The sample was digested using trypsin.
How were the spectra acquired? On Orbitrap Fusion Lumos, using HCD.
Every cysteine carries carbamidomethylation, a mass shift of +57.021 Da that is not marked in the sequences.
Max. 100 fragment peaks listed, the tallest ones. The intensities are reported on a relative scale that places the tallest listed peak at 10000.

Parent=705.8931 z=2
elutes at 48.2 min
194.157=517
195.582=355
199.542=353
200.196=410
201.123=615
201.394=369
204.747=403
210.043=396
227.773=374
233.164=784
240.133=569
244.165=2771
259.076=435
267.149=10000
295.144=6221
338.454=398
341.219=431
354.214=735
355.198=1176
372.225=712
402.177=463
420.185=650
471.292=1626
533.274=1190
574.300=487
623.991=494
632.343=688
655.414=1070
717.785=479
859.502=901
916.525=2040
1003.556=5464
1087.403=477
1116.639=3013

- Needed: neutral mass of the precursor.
  Using (m/z − 1.00728) × 2, the mass is 1409.772 Da.

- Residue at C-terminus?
  That is lysine (K).

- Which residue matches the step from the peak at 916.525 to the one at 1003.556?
  A residue mass of 87.032, that of serine (S), matches the observed gap of 87.031.

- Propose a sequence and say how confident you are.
  FFLSGGFAIVQPK
Estimated confidence: 0.99

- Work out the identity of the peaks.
  201.123 (internal-LS), 244.165 (y2), 267.149 (a2), 295.144 (b2), 341.219 (internal-IVQ), 354.214 (y3-H2O), 355.198 (y3-NH3), 372.225 (y3), 471.292 (y4), 655.414 (y6), 859.502 (y8), 916.525 (y9), 1003.556 (y10), 1116.639 (y11)